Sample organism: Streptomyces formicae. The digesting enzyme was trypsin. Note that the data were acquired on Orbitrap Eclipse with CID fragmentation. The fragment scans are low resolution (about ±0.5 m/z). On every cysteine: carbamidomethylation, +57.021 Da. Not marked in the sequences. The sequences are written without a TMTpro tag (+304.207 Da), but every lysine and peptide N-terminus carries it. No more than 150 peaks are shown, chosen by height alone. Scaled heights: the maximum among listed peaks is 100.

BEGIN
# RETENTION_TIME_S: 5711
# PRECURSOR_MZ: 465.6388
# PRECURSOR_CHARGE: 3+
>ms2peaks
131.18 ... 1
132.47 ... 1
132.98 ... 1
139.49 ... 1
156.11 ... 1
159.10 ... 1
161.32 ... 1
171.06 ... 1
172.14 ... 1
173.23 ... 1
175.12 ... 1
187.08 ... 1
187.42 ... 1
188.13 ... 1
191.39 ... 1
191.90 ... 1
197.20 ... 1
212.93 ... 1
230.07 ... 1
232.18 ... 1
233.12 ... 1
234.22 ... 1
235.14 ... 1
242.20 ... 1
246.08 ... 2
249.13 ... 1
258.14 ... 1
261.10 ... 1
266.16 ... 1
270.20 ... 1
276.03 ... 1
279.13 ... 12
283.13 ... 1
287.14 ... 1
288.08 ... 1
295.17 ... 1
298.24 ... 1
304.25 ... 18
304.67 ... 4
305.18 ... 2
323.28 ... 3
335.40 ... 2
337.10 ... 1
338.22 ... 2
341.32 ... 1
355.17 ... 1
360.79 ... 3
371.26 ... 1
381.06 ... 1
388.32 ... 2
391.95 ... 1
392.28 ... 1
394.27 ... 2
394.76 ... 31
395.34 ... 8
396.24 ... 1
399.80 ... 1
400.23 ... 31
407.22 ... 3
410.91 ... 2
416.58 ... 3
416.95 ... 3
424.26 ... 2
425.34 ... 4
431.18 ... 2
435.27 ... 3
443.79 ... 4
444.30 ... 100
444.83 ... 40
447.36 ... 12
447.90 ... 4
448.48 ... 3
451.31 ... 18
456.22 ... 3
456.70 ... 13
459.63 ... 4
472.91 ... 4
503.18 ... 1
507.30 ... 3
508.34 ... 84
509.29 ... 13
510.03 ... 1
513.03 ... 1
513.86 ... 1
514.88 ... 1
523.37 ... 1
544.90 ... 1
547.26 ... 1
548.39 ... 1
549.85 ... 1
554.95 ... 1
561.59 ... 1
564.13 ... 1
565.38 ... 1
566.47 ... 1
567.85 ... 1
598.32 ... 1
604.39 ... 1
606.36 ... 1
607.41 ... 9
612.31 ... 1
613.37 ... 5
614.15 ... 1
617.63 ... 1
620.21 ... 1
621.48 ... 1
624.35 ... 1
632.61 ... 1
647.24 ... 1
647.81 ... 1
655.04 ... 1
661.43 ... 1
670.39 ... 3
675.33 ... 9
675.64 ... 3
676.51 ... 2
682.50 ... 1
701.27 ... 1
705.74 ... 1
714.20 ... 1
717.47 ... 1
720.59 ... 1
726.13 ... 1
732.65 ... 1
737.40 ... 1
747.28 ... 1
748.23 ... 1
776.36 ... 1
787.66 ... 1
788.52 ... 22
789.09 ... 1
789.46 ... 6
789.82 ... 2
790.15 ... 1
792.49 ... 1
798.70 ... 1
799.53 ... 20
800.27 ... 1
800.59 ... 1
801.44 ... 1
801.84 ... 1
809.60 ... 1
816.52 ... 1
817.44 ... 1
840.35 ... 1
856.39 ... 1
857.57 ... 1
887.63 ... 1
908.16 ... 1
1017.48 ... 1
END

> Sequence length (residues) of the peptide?
Residues: 7.

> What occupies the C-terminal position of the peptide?
K = lysine.

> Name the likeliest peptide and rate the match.
WLALVGK - very strong, 99%

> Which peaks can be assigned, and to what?
451.31 [y1]; 508.34 [y2]; 607.41 [y3]; 304.25 [y3++]; 360.79 [y4++]; 675.33 [b3]; 788.52 [b4]; 394.76 [b4++]; 444.30 [b5++]; 472.91 [b6++]; 435.27 [b5-H2O++]; 509.29 [y2 iso1]